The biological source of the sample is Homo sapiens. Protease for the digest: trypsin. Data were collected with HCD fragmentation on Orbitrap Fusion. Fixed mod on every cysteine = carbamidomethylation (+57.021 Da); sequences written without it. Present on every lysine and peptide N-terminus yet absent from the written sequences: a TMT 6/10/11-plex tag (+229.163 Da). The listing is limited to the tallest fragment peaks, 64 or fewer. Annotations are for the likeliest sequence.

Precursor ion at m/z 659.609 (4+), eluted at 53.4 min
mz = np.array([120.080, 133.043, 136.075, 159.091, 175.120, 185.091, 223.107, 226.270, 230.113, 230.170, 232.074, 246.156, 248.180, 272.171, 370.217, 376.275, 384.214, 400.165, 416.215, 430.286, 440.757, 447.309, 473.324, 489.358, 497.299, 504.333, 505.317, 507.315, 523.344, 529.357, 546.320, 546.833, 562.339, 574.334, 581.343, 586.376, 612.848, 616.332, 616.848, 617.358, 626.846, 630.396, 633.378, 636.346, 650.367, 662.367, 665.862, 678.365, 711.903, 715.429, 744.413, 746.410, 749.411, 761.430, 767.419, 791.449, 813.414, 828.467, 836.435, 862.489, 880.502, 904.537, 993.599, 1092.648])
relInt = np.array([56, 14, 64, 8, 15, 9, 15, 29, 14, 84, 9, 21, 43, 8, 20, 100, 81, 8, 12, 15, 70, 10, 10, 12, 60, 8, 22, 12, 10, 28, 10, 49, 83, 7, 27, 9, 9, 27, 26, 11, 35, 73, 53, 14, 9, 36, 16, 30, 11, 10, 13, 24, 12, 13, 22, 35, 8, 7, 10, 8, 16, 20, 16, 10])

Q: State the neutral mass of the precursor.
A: 2634.407 Da, where the mass equals 4 times (m/z − 1.00728).

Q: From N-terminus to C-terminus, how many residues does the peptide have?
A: 20 residues long.

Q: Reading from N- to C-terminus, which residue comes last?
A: Lysine, i.e. K.

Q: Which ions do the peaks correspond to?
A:
- 376.275: y1 +K
- 505.317: y2 +E
- 562.339: y3 +G
- 633.378: y4 +A
- 761.430: y5 +Q
- 862.489: y6 +T
- 767.419: b5
- 384.214: b5²⁺
- 880.502: b6 +I
- 440.757: b6²⁺
- 993.599: b7 +L
- 497.299: b7²⁺
- 1092.648: b8 +V
- 546.833: b8²⁺
- 626.846: b9²⁺ +C
- 662.367: b10²⁺ +A
- 711.903: b11²⁺ +V
- 744.413: y5-NH3
- 813.414: y13-NH3²⁺
- 749.411: b5-H2O
- 746.410: b12-H2O²⁺
- 230.113: int. TQ
- 232.074: int. CA
- 133.043: imm C(cam)
- 136.075: imm Y
- 230.170: whole tag

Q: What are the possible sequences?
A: EIGTHILVCAVSYTTQAGEK
ID confidence: near certain, 99%

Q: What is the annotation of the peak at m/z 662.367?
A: The ion at m/z 662.367 is b10²⁺, corresponding to the first 10 residues (EIGTHILVCA), charge 2+.

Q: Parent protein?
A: Trafficking protein particle complex subunit 13 (TRAPPC13, A5PLN9), residues 138 to 157.

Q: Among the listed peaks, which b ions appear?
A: b5, b6, b7, b8, b9, b10 and b11.

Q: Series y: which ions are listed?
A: y1, y2, y3, y4, y5 and y6.